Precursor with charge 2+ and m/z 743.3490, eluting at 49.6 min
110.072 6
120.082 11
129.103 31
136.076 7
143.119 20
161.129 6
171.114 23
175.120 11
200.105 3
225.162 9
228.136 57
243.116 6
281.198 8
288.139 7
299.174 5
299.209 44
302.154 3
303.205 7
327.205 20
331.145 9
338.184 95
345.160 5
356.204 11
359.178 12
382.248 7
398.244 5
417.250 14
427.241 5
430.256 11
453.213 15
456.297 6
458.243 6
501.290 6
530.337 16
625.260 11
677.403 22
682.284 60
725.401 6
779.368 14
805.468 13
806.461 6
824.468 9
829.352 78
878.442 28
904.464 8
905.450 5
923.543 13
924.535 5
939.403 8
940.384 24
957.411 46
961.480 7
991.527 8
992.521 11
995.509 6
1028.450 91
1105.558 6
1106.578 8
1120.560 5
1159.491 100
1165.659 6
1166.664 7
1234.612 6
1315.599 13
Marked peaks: 120.082 (F immonium); 136.076 (Y immonium); 143.119 (a2); 171.114 (b2); 175.120 (y1); 200.105 (internal AQ); 228.136 (b3); 288.139 (internal GVM); 299.209 (a4); 302.154 (internal VMA); 327.205 (b4); 331.145 (internal MAQ); 338.184 (y2); 359.178 (internal GVMA); 453.213 (y3); 458.243 (b5); 625.260 (y5); 682.284 (y6); 829.352 (y7); 939.403 (y8-H2O); 940.384 (y8-NH3); 957.411 (y8); 1028.450 (y9); 1159.491 (y10)
Sequence: GLGVMAQFGGDDYR (99%)
Mods: none
Backbone bonds with an ion: 11 of 13
Protein: Ran-binding protein 6 (RANBP6, O60518)
Protein positions: 936-949

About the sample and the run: The sample was obtained from Homo sapiens. Tandem mass spectra were obtained by HCD.